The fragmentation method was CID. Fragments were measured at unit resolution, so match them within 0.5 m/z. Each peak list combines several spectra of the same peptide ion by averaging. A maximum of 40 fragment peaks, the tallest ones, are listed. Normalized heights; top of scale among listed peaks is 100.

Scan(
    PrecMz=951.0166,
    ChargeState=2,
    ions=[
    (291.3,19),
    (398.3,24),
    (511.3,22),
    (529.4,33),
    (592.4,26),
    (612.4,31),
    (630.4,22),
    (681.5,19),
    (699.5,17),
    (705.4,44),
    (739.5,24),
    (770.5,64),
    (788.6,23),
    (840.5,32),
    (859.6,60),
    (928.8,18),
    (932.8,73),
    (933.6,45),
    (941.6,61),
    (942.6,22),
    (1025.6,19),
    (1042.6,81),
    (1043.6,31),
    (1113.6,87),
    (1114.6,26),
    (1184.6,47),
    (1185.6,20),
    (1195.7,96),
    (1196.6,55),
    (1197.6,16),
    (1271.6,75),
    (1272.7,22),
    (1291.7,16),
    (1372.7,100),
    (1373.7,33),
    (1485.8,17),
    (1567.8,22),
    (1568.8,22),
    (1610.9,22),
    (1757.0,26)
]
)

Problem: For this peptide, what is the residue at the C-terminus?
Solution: K = lysine.

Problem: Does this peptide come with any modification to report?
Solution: Yes, record an iTRAQ 4-plex tag on the N-terminus and an iTRAQ 4-plex tag on K15.

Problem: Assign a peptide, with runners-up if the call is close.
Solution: [+144.1021]-GITITSAATTTFWDK[+144.1021]
Estimated probability: 0.99
Alternatives: none

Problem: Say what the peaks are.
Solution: 291.3 (y1), 398.3 (b3-18), 511.3 (b4-18), 529.4 (b4), 592.4 (y3), 612.4 (b5-18), 630.4 (b5), 699.5 (b6-18), 739.5 (y4), 770.5 (b7-18), 788.6 (b7), 840.5 (y5), 859.6 (b8), 941.6 (y6), 1025.6 (y7-17), 1042.6 (y7), 1043.6 (y7 isotope), 1113.6 (y8), 1114.6 (y8 isotope), 1184.6 (y9), 1185.6 (y9 isotope), 1271.6 (y10), 1272.7 (y10 isotope), 1291.7 (b12-18), 1372.7 (y11), 1373.7 (y11 isotope), 1485.8 (y12), 1610.9 (b14)